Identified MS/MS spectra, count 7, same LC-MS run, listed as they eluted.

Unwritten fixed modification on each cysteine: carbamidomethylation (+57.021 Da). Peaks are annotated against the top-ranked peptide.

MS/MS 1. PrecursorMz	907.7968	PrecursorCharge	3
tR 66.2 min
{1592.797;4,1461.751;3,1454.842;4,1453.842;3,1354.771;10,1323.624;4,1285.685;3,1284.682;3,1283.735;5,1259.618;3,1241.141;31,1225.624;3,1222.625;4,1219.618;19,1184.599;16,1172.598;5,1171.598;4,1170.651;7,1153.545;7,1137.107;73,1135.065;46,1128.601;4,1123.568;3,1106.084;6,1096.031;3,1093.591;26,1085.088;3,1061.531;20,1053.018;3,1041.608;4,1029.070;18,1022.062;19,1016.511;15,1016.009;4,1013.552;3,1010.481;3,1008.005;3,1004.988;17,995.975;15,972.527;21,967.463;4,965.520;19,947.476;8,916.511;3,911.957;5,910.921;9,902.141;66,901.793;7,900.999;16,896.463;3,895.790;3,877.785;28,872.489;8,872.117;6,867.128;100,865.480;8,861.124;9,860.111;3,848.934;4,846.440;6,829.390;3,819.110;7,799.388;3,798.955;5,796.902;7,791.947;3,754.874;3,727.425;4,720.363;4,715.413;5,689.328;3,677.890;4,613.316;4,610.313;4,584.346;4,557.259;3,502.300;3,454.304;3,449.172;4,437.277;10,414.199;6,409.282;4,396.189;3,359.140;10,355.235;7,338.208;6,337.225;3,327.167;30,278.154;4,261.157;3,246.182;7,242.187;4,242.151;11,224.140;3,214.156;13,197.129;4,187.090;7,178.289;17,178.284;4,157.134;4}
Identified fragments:
m/z 261.157: y2 +NK
m/z 502.300: y4 +IQ
m/z 715.413: y7 +GGV
m/z 1219.618: y11
m/z 610.313: y11 2+
m/z 1461.751: y13 +NK
m/z 1592.797: y14 +M
m/z 796.902: y14 2+
m/z 338.208: b3 +[Gln->pyro-Glu]-QIL
m/z 437.277: b4 +V
m/z 584.346: b5 +F
m/z 865.480: b8-H2O
m/z 197.129: a2
m/z 409.282: a4
m/z 901.793: precursor-H2O 3+
Putative peptide: [Gln->pyro-Glu]-QILVFLDAM[Oxidation]VMNKPEFMGGVIQNK
How sure: very likely, 90%
Formula: C123H197N29O34S3 | Error: -2.0 ppm | Matched intensity: 9% | Taxon: Escherichia coli

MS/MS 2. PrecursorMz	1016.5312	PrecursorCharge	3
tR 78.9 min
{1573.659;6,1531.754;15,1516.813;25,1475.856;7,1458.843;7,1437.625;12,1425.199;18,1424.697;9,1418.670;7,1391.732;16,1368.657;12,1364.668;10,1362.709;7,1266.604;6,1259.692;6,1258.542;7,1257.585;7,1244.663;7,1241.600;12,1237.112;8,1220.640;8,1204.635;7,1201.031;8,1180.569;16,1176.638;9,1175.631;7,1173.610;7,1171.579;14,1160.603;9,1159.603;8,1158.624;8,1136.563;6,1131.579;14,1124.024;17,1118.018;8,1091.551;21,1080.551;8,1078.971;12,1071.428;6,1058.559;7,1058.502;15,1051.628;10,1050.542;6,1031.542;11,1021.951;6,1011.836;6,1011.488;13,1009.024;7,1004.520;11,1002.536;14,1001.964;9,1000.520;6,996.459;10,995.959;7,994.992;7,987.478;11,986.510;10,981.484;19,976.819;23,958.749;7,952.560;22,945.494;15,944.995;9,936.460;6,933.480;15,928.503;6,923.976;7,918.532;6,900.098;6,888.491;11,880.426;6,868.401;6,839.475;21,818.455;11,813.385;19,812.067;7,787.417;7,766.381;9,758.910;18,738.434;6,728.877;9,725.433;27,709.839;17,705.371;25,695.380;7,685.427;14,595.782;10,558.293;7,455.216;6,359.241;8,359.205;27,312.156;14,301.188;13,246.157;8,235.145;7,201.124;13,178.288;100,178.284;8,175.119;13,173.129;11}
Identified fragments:
m/z 175.119: y1 +R
m/z 246.157: y2 +A
m/z 359.241: y3 +L
m/z 888.491: y9
m/z 1002.536: y10 +N
m/z 1131.579: y11 +E
m/z 1244.663: y12 +I
m/z 1391.732: y13 +F
m/z 944.995: y18 2+
m/z 1009.024: y19 2+ +Q
m/z 1058.559: y20 2+ +V
m/z 1158.624: y22 2+ +SL
m/z 1031.542: b10
m/z 1159.603: b11 +Q
m/z 1000.520: y19-NH3 2+
m/z 1220.640: y24-H2O 2+
m/z 945.494: y18 2+ iso1
m/z 1160.603: b11 iso1
Putative peptide: ELAEFAASLVQPGETIFIENGSSNALLAR
How sure: very likely, 90%
Formula: C135H215N35O45 | Error: +3.5 ppm | Matched intensity: 15% | Taxon: Escherichia coli

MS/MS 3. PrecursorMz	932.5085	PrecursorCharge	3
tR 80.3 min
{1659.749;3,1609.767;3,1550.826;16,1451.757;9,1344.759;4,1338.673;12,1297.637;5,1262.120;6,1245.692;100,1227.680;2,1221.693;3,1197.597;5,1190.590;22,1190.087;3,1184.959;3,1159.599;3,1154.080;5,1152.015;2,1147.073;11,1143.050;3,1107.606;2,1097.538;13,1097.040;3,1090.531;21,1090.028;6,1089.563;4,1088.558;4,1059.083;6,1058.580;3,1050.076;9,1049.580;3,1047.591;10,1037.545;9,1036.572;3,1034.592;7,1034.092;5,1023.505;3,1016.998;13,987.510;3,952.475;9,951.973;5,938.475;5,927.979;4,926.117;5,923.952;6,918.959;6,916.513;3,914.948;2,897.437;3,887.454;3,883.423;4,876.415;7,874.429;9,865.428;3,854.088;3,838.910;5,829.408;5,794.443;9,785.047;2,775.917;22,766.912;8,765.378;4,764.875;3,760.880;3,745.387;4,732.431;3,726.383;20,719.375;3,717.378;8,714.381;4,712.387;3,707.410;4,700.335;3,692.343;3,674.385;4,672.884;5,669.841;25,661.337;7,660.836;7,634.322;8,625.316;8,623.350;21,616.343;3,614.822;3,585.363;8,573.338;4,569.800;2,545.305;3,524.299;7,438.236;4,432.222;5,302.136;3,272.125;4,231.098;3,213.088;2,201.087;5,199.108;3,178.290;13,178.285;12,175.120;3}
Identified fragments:
m/z 585.363: y5
m/z 732.431: y6 +F
m/z 1047.591: y9 +PAF
m/z 524.299: y9 2+
m/z 1245.692: y11 +PT
m/z 623.350: y11 2+
m/z 1344.759: y12 +V
m/z 672.884: y12 2+
m/z 938.475: b8
m/z 1037.545: b9 +V
m/z 569.800: b10 2+ +T
m/z 634.322: b11 2+ +E
m/z 1338.673: b12 +A
m/z 669.841: b12 2+
m/z 1451.757: b13 +L
m/z 726.383: b13 2+
m/z 1550.826: b14 +V
m/z 775.917: b14 2+
m/z 1227.680: y11-H2O
m/z 625.316: b11-H2O 2+
m/z 660.836: b12-H2O 2+
m/z 717.378: b13-H2O 2+
m/z 766.912: b14-H2O 2+
m/z 199.108: int. PT
m/z 201.087: int. EA
m/z 213.088: int. ET-H2O
m/z 231.098: int. ET
m/z 302.136: int. TEA
m/z 661.337: int. PTPAFF
Putative peptide: GWETHLTIVTEALVPTPAFFPLIDK
How sure: very likely, 90%
Formula: C134H203N29O36 | Error: +3.3 ppm | Matched intensity: 48% | Taxon: Escherichia coli

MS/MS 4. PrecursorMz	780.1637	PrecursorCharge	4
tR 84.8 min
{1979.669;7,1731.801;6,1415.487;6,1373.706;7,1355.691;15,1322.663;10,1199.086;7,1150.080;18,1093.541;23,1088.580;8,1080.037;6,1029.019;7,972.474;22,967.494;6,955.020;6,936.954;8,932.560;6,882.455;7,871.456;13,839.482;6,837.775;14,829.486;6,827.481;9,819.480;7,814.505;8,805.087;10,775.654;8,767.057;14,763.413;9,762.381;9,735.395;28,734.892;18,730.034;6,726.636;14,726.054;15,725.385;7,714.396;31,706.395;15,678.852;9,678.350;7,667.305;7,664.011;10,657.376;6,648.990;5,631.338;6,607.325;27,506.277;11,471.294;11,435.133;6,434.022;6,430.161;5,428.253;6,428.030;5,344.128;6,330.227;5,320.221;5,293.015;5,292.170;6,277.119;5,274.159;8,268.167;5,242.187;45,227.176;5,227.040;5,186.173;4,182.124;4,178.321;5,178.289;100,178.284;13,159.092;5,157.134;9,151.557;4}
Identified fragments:
m/z 506.277: y4
m/z 607.325: y5 +T
m/z 706.395: y6 +V
m/z 819.480: y7 +I
m/z 932.560: y8 +I
m/z 936.954: b16 2+
m/z 972.474: b17 2+ +A
m/z 1029.019: b18 2+ +L
m/z 1093.541: b19 2+ +E
m/z 1150.080: b20 2+ +I
m/z 767.057: b20 3+
m/z 837.775: b22 3+ +IV
m/z 871.456: b23 3+ +T
m/z 157.134: a2
m/z 775.654: precursor-H2O 4+
Putative peptide: LAQKEEESKELCAQVEALEIIVTAM[Oxidation]LR
How sure: very likely, 90%
Formula: C133H229N35O46S2 | Error: +5.1 ppm | Matched intensity: 25% | Taxon: Escherichia coli

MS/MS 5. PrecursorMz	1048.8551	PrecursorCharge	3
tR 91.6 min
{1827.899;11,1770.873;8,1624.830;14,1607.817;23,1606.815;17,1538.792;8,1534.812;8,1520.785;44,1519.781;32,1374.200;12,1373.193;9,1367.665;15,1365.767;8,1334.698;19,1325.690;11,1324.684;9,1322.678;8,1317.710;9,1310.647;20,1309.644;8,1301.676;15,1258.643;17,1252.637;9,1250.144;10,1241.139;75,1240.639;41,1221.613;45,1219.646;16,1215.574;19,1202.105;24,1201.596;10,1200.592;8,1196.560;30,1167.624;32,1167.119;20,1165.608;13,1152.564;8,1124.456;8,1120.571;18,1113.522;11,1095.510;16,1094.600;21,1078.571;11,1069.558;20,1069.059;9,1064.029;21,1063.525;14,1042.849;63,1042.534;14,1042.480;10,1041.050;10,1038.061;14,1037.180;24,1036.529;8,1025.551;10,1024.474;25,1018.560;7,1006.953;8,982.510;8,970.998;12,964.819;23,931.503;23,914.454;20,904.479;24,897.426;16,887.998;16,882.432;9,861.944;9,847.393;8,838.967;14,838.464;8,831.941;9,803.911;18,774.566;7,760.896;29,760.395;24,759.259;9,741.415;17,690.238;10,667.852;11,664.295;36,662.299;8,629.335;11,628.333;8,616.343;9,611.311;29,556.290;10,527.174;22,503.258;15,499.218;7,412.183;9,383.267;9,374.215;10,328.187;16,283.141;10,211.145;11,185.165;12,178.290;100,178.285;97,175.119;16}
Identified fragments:
m/z 175.119: y1 +R
m/z 1221.613: y10
m/z 611.311: y10 2+
m/z 1334.698: y11 +L
m/z 667.852: y11 2+
m/z 1534.812: y13 +TV
m/z 831.941: y14 2+ +Q
m/z 1038.061: y18 2+
m/z 1094.600: y19 2+ +L
m/z 1219.646: y21 2+ +SY
m/z 1167.119: y20-H2O 2+
m/z 1167.624: y20-NH3 2+
m/z 527.174: b5-NH3
m/z 690.238: b6-NH3
m/z 1124.456: b10-NH3
m/z 1042.849: precursor-H2O 3+
Putative peptide: QQDGDYSYLADILQTVLPDVAWHNNIR
How sure: very likely, 90%
Formula: C140H210N38O45 | Error: +3.9 ppm | Matched intensity: 19% | Taxon: Escherichia coli

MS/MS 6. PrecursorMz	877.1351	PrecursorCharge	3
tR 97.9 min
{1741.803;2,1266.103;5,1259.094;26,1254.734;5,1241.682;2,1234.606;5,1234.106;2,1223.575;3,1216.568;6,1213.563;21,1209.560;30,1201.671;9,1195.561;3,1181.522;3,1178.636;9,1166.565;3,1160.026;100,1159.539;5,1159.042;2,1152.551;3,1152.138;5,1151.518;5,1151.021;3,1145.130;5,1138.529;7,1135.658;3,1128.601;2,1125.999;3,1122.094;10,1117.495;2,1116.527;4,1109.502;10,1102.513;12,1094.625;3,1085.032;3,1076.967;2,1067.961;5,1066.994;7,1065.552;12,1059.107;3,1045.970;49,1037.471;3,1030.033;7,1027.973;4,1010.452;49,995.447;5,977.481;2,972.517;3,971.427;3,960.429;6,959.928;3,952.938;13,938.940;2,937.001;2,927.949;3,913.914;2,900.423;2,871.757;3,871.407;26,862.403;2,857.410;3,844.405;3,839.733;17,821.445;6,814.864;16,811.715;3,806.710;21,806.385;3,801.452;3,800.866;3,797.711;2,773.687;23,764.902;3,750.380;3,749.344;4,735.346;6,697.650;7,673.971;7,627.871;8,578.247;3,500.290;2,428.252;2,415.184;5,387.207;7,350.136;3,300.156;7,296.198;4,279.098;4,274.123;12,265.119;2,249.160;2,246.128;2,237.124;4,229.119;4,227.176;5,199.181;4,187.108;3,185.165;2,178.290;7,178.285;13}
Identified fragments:
m/z 1135.658: y10
m/z 937.001: y17 2+
m/z 972.517: y18 2+ +A
m/z 1030.033: y19 2+ +D
m/z 1065.552: y20 2+ +A
m/z 1122.094: y21 2+ +L
m/z 1178.636: y22 2+ +I
m/z 274.123: b2 +IC
m/z 387.207: b3 +I
m/z 500.290: b4 +L
m/z 246.128: a2
Putative peptide: ICILADADSDGLHIATLLCALFVK
How sure: very likely, 90%
Formula: C117H193N29O35S2 | Error: +6.8 ppm | Matched intensity: 9% | Taxon: Escherichia coli

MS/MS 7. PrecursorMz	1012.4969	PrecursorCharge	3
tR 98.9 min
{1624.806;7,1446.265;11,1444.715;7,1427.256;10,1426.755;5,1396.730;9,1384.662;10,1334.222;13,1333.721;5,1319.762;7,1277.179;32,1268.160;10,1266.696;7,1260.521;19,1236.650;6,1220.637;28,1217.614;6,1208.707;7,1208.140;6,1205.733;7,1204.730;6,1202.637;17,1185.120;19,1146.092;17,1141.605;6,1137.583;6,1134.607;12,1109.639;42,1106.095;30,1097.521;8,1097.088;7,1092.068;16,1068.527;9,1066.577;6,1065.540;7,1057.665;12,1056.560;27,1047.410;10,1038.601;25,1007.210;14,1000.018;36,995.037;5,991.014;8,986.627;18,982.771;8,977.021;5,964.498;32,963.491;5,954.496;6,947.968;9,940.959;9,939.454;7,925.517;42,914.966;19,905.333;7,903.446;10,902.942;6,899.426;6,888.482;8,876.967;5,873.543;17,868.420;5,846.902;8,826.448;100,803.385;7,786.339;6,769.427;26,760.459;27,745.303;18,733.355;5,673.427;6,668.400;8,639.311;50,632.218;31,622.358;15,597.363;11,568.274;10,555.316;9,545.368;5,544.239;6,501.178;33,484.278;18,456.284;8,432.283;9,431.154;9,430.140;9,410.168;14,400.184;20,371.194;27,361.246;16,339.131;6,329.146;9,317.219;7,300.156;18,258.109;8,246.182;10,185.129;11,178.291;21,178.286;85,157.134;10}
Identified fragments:
m/z 361.246: y3 +TLK
m/z 432.283: y4 +A
m/z 545.368: y5 +I
m/z 673.427: y6 +Q
m/z 760.459: y7 +S
m/z 873.543: y8 +I
m/z 986.627: y9 +L
m/z 1057.665: y10 +A
m/z 1204.730: y11 +F
m/z 1319.762: y12 +D
m/z 888.482: y16 2+
m/z 995.037: y18 2+ +NV
m/z 1146.092: y21 2+ +CAA
m/z 1202.637: y22 2+ +L
m/z 1268.160: y23 2+ +M
m/z 430.140: b4
m/z 501.178: b5 +A
m/z 632.218: b6 +M
m/z 745.303: b7 +L
m/z 905.333: b8 +C
m/z 1047.410: b10 +AA
m/z 1260.521: b12 +NV
m/z 1137.583: y21-NH3 2+
m/z 329.146: int. QEA
m/z 1205.733: y11 iso1
Putative peptide: [Gln->pyro-Glu]-QTGCAMLCAANVQEAQDFALISQIATLK
How sure: near certain, 99%
Formula: C129H211N35O43S3 | Error: +4.2 ppm | Matched intensity: 22% | Taxon: Escherichia coli

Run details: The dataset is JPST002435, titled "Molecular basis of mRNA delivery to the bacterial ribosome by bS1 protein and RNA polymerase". The sample is from Escherichia coli. Recorded for this sample: fraction: peptide SEC fraction 6. Digestion was done with trypsin. Instrument = Orbitrap Fusion Lumos; fragmentation = HCD.